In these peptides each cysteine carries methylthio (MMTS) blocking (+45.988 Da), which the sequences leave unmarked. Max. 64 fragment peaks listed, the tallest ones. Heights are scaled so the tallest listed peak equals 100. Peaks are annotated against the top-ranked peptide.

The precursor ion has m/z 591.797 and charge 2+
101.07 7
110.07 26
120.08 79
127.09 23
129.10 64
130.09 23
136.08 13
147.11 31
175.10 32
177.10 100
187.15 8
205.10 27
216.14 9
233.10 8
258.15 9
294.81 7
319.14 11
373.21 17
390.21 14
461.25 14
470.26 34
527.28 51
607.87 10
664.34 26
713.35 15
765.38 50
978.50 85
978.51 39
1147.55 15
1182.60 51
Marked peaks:
177.10: a2+
978.50: y10+
120.08: Imm-F
129.10: y1-H2O+
527.28: y5+
1182.60: precursor+
765.38: y7+
470.26: y4+
147.11: y1+
205.10: b2+
664.34: y6+
110.07: Imm-H
130.09: y1-NH3+
373.21: y3+
713.35: b8+
461.25: y9++
319.14: b4+
258.15: y2-H2O+
Sequence: GFGGVTHGPPEK
Confidence in the match: 0.99
Not ruled out: none found
Mods: none
Elemental formula: C53H79N15O16
Precursor neutral mass: 1181.579 Da
Residues whose order the peaks leave open: G1-F2, P10-E11

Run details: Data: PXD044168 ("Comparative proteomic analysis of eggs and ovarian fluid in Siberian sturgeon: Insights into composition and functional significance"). The sample originates from Acipenser baerii. Digestion was done with trypsin. The instrument was Orbitrap Exploris 480.